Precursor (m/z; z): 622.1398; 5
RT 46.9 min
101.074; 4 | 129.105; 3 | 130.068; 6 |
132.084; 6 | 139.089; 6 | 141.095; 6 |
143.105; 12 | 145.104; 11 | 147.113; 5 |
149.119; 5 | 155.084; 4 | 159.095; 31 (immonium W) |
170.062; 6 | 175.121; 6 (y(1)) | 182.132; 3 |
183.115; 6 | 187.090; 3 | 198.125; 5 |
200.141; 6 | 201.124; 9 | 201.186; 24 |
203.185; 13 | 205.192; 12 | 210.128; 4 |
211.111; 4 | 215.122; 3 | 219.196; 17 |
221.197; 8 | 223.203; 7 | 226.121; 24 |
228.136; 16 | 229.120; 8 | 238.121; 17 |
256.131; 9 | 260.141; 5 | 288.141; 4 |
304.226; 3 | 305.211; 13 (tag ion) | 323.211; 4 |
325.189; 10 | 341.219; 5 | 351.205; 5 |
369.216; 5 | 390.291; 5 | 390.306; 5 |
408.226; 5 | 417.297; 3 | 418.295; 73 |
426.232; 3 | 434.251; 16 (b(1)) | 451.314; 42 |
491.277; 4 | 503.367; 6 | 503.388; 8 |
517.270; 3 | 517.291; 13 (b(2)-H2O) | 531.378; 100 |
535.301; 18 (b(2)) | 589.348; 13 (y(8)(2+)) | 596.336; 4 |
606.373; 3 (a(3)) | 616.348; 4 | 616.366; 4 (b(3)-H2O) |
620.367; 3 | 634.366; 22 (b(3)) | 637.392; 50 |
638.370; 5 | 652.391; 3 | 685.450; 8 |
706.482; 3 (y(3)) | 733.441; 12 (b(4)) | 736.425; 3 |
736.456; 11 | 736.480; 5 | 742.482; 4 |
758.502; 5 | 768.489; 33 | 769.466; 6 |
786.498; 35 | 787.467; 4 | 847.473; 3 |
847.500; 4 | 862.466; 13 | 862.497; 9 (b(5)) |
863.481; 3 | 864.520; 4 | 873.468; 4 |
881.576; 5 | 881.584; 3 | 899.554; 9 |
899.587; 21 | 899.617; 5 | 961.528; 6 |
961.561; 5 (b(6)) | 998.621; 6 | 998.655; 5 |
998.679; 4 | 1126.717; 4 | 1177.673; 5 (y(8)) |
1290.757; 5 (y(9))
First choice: (itraq8)-ETVVEVPQVTWEDIGGLEDVK(itraq8)R
ID confidence: 0.90
Formula: C124[13C]14H224N34[15N]2O44; Precursor error: -5.8 ppm; Intensity explained: 17%; Backbone bonds with an ion: 10 of 21; Observed mass: 3105.663 Da; Residues the ladder does not order: P7-D13, G15-D19, V20-K21

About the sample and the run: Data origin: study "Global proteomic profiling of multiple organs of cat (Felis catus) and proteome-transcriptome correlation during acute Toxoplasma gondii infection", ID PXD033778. The sample was taken from Felis catus. Digestion enzyme: trypsin. Data acquired on TripleTOF 5600.